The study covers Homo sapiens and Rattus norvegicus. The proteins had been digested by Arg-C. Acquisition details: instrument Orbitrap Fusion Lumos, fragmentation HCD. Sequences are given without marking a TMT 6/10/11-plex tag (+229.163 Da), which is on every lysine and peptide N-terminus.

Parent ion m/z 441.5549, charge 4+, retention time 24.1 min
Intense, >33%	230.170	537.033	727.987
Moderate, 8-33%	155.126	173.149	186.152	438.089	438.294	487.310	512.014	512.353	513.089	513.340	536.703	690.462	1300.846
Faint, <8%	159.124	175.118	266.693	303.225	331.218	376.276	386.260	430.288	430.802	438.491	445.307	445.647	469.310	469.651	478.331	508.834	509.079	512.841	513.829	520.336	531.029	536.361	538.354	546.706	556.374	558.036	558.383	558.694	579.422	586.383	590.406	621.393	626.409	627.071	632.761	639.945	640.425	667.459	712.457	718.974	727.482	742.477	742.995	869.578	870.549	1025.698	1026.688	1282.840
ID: TVGVSKKK
Estimated confidence: 90%
Modified residues: only the fixed ones
Calculated mass: 1762.1852 Da
Error: +3.0 ppm
Intensity explained: 18%
Bond coverage: 5 of 7
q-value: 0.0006
Stretches of unproven order: S5-K7
Ion assignments: 230.170 cleaved tag | 487.310 b3 | 331.218 b1 | 376.276 y1 | 430.288 b2 | 667.459 y6++ | 445.307 y6+++ | 586.383 b4 | 303.225 a1 | 558.383 a4 | 478.331 y7+++